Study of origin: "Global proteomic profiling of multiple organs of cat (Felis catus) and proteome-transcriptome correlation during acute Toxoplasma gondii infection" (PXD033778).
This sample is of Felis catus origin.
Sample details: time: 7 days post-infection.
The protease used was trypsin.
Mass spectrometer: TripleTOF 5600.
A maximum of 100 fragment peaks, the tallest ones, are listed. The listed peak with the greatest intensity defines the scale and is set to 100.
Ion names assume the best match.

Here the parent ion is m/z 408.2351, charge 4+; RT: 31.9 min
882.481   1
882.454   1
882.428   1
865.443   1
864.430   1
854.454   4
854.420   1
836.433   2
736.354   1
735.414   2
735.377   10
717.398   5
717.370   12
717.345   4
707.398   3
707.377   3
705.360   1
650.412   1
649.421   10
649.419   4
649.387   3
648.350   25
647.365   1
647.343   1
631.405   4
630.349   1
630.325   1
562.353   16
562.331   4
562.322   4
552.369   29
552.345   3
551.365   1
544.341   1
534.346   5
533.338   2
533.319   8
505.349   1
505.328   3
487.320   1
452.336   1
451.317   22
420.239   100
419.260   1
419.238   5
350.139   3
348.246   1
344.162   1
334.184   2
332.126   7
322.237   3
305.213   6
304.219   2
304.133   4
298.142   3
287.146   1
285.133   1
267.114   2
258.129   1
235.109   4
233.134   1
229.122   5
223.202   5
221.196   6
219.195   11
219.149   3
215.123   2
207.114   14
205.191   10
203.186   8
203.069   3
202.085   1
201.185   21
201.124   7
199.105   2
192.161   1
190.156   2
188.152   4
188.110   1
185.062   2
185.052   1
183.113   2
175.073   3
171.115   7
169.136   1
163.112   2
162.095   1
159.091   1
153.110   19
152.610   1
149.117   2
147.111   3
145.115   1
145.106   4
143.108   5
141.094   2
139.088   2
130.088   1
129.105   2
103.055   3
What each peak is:
y(1) 451.317
y(2) 552.369
y(3) 649.419
b(1) 420.239
b(2) 533.319
b(3) 648.350
b(4) 735.377
b(5) 882.454
y(2)-H2O 534.346
y(3)-H2O 631.405
b(3)-H2O 630.349
b(4)-H2O 717.370
b(5)-H2O 864.430
a(2) 505.328
a(5) 854.454
int(PT) 199.105
int(SF-CO) 207.114
int(SF) 235.109
cleaved tag 305.213
ID: (+304.21)-DIDSFVPTK(+304.21), 99%
Formula: C60[13C]14H120N16[15N]2O22; Mass error: -7.5 ppm; Backbone bonds with an ion: 8 of 8; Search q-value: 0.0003; Taxon: Felis catus; Residues the ladder does not order: none